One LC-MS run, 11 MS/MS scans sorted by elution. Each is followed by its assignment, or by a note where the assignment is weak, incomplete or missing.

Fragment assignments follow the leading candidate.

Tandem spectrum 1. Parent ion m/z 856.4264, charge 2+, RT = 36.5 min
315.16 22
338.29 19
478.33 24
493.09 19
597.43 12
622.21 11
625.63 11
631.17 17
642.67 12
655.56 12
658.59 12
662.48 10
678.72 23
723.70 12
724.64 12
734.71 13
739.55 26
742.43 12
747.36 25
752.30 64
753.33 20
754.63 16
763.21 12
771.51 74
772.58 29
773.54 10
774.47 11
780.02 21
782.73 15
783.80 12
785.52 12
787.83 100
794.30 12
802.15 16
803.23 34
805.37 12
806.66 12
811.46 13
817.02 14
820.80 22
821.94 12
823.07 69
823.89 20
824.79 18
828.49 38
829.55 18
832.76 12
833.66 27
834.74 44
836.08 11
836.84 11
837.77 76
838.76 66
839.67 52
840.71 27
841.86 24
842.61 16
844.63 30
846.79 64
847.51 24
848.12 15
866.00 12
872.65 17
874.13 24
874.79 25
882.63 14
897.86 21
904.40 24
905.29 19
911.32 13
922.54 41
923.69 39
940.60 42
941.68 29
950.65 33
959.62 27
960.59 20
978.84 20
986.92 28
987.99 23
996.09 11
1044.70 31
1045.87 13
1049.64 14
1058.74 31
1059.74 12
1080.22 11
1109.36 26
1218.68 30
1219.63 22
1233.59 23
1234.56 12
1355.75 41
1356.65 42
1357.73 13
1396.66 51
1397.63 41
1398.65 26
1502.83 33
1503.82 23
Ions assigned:
315.16 y3
338.29 b3-H2O
478.33 y4
493.09 b4
752.30 b6
753.33 b6 13C
771.51 y7
772.58 y7 13C
787.83 y14++
846.79 parent-H2O++
872.65 y8
922.54 b8-H2O
940.60 b8
941.68 b8 13C
959.62 y9
960.59 y9 13C
1058.74 y10
1059.74 y10 13C
1218.68 y11
1219.63 y11 13C
1233.59 b11
1234.56 b11 13C
1355.75 y12
1356.65 y12 13C
1396.66 b12
1397.63 b12 13C
1502.83 y13
1503.82 y13 13C
Candidates:
- HAFHC(cam)VSTPPVYPAK as its M+1 isotope: 99%

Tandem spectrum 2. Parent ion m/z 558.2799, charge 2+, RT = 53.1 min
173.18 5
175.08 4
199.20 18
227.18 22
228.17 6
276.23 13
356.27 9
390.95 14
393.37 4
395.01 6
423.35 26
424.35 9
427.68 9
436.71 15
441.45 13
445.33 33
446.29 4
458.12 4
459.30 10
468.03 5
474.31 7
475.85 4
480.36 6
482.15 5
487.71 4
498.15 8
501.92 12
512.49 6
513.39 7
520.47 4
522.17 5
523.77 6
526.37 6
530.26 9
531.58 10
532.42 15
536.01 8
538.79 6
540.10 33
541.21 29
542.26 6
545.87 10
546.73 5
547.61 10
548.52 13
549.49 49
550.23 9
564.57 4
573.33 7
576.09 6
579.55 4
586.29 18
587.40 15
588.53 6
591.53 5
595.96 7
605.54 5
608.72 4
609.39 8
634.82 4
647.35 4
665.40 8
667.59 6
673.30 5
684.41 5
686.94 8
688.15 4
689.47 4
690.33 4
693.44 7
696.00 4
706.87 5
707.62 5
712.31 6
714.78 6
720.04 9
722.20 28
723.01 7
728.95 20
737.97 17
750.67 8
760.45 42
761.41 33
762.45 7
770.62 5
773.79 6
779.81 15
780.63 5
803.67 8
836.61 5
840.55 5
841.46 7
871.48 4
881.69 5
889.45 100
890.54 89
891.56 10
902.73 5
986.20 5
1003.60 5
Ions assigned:
175.08 y1
199.20 a2
227.18 b2
276.23 y2
356.27 b3
423.35 y3
424.35 y3 13C
445.33 y6++
501.92 y7++
530.26 b4
549.49 parent-H2O++
586.29 y4
665.40 a5
693.44 b5
760.45 y5
840.55 b6
871.48 y6-H2O
889.45 y6
Candidates:
- LLEC(pam)YFTR: 75%

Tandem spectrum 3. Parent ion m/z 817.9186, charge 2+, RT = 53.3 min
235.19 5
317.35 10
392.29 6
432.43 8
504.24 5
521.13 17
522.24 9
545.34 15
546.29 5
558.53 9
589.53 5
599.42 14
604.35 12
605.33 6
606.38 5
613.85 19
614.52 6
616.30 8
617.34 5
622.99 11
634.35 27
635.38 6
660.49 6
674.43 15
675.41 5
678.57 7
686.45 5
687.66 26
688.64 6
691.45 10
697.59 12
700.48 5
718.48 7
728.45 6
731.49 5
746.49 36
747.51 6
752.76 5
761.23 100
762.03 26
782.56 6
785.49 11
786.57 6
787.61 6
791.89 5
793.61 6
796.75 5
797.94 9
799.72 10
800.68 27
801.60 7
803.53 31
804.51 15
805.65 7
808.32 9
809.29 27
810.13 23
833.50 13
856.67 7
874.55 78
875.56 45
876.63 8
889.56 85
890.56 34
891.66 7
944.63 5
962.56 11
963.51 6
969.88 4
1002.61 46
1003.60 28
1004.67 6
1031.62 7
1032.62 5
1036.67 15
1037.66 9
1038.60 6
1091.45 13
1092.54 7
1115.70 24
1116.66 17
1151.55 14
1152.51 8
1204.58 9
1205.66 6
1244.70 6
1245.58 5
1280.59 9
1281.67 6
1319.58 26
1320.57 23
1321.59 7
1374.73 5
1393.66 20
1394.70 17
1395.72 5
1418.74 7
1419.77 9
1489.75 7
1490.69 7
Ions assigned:
599.42 b5
604.35 y6
605.33 y6 13C
674.43 y7-NH3
675.41 y7-NH3 13C
691.45 y7
697.59 y13++
718.48 a6
728.45 b6-H2O
746.49 b6
747.51 b6 13C
761.23 y14++
809.29 parent-H2O++
889.56 y9
890.56 y9 13C
944.63 b8
1031.62 b9
1032.62 b9 13C
1036.67 y10
1037.66 y10 13C
1151.55 y11
1152.51 y11 13C
1280.59 y12
1281.67 y12 13C
1393.66 y13
1394.70 y13 13C
Candidates:
- IQLEDFPTSPTSTAK: 99%

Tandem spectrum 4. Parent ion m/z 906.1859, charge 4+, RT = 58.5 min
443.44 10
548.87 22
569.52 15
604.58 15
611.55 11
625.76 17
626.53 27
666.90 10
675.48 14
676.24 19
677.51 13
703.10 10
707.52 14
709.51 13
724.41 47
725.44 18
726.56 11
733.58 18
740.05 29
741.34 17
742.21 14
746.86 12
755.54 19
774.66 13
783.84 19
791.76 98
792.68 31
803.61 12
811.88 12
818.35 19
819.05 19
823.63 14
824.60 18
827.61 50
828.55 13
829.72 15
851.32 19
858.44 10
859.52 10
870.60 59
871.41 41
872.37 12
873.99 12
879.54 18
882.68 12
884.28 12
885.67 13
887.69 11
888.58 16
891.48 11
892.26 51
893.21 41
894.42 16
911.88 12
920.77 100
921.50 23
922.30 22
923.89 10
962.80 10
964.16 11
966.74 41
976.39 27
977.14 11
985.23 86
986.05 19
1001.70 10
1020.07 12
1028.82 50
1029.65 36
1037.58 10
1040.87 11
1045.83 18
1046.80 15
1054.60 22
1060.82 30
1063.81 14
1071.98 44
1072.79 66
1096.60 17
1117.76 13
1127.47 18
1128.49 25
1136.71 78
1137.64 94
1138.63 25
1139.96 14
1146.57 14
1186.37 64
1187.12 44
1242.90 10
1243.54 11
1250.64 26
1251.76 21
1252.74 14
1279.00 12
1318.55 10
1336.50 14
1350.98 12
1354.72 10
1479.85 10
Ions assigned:
676.24 y6
724.41 b8
725.44 b8 13C
733.58 y7
823.63 b9
870.60 y8
871.41 y8 13C
891.48 b18++
920.77 y17++
966.74 y27+++
985.23 y18++
1028.82 y19++
1071.98 y20++
1096.60 y10
1136.71 y21++
1137.64 b12
1138.63 b12 13C
1186.37 y22++
1242.90 y23++
1250.64 b13
1251.76 b13 13C
Candidates:
- LASGNPAIVQDAIVESSEGEATQQEPEHGEDTIAK as its M+1 isotope: 90%

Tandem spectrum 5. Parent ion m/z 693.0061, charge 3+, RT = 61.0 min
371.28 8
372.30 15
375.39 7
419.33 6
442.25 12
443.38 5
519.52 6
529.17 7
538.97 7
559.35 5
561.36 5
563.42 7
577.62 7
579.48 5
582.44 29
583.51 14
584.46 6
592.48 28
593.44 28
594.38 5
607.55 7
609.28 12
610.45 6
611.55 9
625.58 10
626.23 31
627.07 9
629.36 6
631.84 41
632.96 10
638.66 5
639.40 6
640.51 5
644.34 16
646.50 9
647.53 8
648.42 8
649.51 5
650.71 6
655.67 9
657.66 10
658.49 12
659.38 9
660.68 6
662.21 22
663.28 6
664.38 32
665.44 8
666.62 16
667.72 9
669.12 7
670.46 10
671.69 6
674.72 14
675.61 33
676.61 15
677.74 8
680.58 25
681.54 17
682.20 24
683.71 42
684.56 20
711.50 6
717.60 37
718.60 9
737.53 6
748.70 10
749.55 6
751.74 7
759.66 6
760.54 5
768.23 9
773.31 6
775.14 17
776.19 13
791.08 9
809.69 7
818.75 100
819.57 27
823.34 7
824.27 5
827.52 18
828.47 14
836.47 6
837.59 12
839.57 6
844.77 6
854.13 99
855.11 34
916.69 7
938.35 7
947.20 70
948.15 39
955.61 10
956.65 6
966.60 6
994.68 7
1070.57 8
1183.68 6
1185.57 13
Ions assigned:
371.28 b3
372.30 y3
442.25 b4
443.38 b4 13C
529.17 b5
582.44 y5
583.51 y5 13C
626.23 b6-H2O
627.07 b6-H2O 13C
631.84 y15+++
644.34 b6
664.38 y16+++
683.71 b11++
711.50 y6
717.60 y11++
748.70 b12++
773.31 b7-H2O
775.14 y12++
818.75 y13++
839.57 y7
854.13 y14++
947.20 y15++
Candidates:
- SPWASDFKD(cam)FQEPLPQK: 50%
- SPWASDFK(cam)DFQEPLPQK: 20%
The peaks do not settle the modification site.

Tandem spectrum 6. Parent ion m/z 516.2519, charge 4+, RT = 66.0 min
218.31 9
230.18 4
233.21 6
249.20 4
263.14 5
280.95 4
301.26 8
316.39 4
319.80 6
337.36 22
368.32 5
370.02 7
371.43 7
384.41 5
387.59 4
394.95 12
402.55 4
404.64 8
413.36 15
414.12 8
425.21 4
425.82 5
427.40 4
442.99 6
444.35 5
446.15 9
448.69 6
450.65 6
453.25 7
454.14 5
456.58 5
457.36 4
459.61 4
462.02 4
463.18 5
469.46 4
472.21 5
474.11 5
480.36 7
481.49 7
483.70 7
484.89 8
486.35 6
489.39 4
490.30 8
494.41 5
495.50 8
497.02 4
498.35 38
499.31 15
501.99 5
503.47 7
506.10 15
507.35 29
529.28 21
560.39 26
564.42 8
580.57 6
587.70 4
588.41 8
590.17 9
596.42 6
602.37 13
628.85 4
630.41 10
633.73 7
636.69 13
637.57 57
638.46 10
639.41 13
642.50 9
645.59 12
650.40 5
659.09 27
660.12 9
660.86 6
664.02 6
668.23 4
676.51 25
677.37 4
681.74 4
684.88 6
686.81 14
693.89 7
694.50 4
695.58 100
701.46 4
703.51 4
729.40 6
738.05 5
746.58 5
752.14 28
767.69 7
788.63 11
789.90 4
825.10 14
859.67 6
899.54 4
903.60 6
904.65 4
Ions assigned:
301.26 b2
337.36 y5++
394.95 y6++
413.36 y3
529.28 b4
560.39 y4
588.41 y14+++
602.37 b9++
637.57 y10++
642.50 y15+++
676.51 b5
677.37 b5 13C
695.58 b11++
752.14 b12++
788.63 y6
825.10 y13++
903.60 b7
904.65 b7 13C
Candidates:
- HYLDFINHYAN(deam)LFHEK: 90%

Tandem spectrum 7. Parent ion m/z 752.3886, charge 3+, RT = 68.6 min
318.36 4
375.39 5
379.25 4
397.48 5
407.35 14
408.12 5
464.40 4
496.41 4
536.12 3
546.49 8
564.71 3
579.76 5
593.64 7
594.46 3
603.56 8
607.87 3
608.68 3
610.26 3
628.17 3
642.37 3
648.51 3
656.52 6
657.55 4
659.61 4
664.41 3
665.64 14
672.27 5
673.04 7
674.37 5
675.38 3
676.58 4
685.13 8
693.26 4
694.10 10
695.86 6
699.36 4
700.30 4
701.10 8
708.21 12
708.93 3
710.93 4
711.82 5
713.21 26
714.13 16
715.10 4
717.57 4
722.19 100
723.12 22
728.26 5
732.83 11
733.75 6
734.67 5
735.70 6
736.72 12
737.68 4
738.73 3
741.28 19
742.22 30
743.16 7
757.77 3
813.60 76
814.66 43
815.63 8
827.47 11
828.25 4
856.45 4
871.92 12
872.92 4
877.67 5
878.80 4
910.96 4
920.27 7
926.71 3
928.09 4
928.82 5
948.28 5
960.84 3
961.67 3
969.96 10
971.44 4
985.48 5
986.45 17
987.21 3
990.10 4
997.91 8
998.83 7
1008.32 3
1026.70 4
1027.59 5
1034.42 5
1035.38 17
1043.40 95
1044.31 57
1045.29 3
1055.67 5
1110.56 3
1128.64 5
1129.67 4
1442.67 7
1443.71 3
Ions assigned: -
Candidates: unknown

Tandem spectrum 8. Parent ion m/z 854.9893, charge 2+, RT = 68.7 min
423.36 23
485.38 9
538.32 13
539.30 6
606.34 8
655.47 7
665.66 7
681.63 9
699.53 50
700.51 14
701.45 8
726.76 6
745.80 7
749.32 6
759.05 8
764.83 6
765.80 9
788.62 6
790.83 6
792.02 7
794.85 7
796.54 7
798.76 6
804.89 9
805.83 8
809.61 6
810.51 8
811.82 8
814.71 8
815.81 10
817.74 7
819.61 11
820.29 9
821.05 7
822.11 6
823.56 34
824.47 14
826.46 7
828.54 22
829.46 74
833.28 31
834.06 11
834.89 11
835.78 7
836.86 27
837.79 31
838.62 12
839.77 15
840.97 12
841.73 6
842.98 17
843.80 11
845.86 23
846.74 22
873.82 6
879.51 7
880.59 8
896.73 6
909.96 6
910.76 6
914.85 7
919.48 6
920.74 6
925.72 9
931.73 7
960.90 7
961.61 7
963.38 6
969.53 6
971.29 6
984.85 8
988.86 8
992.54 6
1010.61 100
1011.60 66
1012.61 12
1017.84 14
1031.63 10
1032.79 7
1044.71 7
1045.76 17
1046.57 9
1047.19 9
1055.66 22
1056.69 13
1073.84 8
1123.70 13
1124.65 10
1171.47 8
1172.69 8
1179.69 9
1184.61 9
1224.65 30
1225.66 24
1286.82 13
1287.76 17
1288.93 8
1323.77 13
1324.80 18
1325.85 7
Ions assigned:
423.36 y3
485.38 b5
538.32 y4
699.53 b7
700.51 b7 13C
796.54 b8
992.54 y8-H2O
1010.61 y8
1011.60 y8 13C
1123.70 y9
1124.65 y9 13C
1224.65 y10
1225.66 y10 13C
1286.82 b12
1323.77 y11
Candidates:
- KASVVTLPVYLN(deam)FTR: 98%

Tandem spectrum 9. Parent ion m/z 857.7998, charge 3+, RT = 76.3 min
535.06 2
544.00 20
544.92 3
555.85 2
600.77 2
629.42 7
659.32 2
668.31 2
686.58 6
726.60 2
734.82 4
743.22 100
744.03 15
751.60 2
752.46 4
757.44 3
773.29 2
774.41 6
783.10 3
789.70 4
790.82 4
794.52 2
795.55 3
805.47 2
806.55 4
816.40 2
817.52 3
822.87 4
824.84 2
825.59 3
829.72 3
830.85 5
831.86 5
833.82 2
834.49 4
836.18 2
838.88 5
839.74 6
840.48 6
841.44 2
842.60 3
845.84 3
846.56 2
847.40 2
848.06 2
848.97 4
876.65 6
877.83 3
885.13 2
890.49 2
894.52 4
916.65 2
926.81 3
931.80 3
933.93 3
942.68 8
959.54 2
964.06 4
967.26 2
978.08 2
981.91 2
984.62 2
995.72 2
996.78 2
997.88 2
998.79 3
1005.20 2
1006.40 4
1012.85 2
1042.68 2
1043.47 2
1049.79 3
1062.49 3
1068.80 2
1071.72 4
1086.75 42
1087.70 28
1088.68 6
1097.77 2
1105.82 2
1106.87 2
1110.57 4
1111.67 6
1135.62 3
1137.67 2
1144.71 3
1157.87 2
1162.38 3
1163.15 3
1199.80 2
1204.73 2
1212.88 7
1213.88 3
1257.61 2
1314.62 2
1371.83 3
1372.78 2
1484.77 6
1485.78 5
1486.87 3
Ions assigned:
544.00 y10++
743.22 b13++
894.52 b8
1086.75 y10
1087.70 y10 13C
1110.57 b10
1199.80 y11
1257.61 b11
1484.77 b13
1485.78 b13 13C
Candidates:
- IPVQEQQATDFNLPLSSDIILTK as its M+1 isotope: 85%

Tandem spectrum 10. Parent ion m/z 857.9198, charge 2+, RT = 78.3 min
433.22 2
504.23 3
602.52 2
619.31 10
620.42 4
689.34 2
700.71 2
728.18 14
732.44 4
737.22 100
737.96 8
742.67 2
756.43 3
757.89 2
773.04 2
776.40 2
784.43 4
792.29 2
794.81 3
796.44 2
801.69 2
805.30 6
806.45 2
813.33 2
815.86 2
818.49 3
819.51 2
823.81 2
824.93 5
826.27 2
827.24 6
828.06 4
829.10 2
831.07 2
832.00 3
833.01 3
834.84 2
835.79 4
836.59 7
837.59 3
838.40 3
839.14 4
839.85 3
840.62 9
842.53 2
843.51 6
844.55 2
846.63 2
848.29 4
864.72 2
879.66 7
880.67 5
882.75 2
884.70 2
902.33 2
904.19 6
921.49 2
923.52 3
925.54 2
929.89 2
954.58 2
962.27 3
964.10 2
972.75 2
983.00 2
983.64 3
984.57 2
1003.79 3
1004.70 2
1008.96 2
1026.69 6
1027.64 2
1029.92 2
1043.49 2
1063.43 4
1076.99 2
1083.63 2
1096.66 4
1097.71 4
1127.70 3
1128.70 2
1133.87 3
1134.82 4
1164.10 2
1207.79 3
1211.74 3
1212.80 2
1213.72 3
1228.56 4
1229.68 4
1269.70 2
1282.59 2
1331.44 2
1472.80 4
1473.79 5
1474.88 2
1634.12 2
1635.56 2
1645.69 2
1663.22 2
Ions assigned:
504.23 y5
619.31 y6
620.42 y6 13C
728.18 y13-H2O++
732.44 y7
737.22 y13++
818.49 b7-H2O
819.51 b7-H2O 13C
836.59 b7
837.59 b7 13C
983.64 b8
984.57 b8 13C
1026.69 y9
1027.64 y9 13C
1096.66 b9
1127.70 y10
1128.70 y10 13C
1228.56 y11
1472.80 y13
Candidates:
- IEPFTTFFLN(deam)ANDGK: 99%

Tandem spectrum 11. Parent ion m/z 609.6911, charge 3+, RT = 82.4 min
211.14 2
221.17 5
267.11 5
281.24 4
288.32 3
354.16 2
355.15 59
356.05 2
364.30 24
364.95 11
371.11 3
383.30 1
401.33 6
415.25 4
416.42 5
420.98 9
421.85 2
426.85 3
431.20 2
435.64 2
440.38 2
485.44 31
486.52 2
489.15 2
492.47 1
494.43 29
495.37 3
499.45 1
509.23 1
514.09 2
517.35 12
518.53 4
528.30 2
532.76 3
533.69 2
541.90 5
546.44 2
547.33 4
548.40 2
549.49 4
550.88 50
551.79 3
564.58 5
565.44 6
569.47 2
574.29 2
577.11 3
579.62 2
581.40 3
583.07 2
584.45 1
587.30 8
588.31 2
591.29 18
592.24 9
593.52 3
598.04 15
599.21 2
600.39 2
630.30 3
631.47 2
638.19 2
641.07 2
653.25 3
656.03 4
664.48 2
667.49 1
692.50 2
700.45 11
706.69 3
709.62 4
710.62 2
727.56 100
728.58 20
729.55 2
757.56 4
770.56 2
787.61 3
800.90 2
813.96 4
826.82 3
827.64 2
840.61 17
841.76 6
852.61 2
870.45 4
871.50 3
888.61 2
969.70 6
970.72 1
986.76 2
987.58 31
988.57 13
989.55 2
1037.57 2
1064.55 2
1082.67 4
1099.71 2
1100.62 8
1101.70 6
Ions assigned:
288.32 y2
364.30 y6++
401.33 b4
416.42 y3
420.98 y7++
485.44 b10-H2O++
494.43 b10++
517.35 y4
518.53 y4 13C
550.88 b11++
564.58 y10++
587.30 b6
588.31 b6 13C
700.45 b7
727.56 y6
728.58 y6 13C
757.56 y14++
787.61 b8
840.61 y7
841.76 y7 13C
987.58 b10
988.57 b10 13C
1082.67 b11-H2O
1100.62 b11
1101.70 b11 13C
Candidates:
- LSLSN(deam)AISTVLPLTQLR: 95%

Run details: The sample comes from Mus musculus. Conditions of this sample: run type: fraction series; material: brain; extract: whole proteome, in-gel tryptic digest; fraction: 1. Peptides were generated by digestion with trypsin. Spectra from LTQ Orbitrap, fragmentation method CID. MS2 resolution: low (0.5 m/z tolerance).